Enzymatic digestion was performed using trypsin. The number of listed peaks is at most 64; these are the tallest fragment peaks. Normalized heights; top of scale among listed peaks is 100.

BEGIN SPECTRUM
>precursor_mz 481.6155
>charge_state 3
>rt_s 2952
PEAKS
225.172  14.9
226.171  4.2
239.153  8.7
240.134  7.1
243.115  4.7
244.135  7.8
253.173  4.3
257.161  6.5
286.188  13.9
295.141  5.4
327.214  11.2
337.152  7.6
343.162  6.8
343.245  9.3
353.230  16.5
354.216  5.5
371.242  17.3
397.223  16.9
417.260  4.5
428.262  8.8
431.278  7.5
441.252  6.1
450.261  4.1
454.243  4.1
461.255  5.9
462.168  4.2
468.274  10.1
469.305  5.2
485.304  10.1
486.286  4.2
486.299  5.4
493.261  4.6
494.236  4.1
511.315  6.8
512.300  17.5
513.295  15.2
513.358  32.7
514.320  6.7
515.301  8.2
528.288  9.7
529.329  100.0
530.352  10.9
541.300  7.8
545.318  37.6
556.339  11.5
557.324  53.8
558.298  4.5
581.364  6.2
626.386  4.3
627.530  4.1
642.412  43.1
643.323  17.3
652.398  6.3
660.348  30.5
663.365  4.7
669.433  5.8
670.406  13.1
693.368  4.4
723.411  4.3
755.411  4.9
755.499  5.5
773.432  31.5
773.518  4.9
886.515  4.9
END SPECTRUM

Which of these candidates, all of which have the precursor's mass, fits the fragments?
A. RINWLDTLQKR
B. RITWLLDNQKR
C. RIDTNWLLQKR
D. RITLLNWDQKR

B; RITWLLDNQKR.

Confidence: very strong
Annotation:
y2-NH3: 286.19
internal LDN: 343.16
a3: 343.25
b3-H2O: 353.23
b3-NH3: 354.22
b3: 371.24
y3: 431.28
b7-NH3++: 441.25
y4-NH3: 528.29
a4: 529.33
y4: 545.32
b4: 557.32
a5: 642.41
y5-NH3: 643.32
b5-H2O: 652.40
y5: 660.35
b5: 670.41
y6: 773.43
y7: 886.52